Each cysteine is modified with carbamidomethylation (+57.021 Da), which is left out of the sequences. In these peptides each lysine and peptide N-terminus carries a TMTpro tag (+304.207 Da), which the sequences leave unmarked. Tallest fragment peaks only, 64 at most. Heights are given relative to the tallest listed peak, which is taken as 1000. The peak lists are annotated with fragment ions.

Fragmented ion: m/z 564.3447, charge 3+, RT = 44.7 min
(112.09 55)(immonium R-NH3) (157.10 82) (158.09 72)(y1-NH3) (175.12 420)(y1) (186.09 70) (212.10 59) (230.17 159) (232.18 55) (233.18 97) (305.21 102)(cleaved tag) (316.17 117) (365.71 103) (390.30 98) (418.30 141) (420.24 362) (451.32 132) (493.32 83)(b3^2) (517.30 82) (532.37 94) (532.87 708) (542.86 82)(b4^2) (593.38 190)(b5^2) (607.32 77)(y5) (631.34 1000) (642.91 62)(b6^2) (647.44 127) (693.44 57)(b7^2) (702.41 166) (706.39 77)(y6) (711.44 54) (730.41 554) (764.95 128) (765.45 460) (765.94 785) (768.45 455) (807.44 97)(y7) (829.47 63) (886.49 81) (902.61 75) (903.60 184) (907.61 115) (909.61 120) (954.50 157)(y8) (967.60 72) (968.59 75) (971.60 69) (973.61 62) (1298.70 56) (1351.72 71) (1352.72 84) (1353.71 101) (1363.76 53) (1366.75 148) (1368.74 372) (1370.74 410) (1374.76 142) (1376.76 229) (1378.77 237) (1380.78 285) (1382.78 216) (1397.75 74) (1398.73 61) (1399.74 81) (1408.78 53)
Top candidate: KFTVTVTMR
Estimated probability: 90%
Other contenders: none
PTMs: only the fixed ones; Precursor error: +1.5 ppm; Share of listed intensity explained: 14%; Organism: Homo sapiens; Precursor neutral mass: 1690.012 Da; Order taken from the database: none

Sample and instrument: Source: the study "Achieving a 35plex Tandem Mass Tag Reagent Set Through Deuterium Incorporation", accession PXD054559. The biological material was derived from Homo sapiens. Sample conditions: material: cells. The peptides come from proteins digested with trypsin. Spectra were acquired by HCD fragmentation.